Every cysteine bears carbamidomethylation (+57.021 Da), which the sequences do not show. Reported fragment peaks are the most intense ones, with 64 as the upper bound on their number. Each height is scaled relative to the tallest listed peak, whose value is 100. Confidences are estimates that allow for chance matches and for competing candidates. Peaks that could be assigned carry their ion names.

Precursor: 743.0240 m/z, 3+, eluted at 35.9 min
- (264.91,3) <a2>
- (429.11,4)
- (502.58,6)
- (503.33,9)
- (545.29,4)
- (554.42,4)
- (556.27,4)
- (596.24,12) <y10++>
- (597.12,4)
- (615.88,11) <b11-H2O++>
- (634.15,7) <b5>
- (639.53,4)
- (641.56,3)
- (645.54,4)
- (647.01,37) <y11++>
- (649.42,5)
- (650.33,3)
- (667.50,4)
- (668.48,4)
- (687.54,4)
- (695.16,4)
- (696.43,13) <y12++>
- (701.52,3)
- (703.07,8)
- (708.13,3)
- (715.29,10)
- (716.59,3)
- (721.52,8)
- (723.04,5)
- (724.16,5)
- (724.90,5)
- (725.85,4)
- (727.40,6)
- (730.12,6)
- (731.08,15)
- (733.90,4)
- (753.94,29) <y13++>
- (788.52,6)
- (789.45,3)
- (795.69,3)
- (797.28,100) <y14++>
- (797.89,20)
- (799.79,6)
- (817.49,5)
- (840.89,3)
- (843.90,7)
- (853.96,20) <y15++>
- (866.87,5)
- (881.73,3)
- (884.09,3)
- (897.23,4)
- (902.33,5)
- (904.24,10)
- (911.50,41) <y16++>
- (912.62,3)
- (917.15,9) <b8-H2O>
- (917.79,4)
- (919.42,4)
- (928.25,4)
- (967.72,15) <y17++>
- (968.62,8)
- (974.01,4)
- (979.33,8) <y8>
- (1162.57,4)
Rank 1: EYLDLSDVTPDELAEKM[+15.9949]SR, near certain, 99%
Modified residues: oxidation on M17 | Theoretical neutral mass: 2226.0362 Da | Backbone bonds with an ion: 9 of 18 | From protein: Phenylalanine--tRNA ligase beta subunit (pheT, A0A2T5IKM8) | Position in protein: 10-28 | Precursor neutral mass: 2226.050 Da

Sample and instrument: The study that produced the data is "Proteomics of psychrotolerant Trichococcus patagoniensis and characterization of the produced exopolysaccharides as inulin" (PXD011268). Species of origin: Trichococcus patagoniensis. Sample details: strain: DSM 18806T; material: cells; treatment: growth at 30 °C; extract: French press lysate, in-gel tryptic digest; fraction: gel slice a. Digestion protease: trypsin. Tandem mass spectra were obtained on LTQ Orbitrap by means of CID fragmentation. MS2 resolution: low (0.5 m/z tolerance).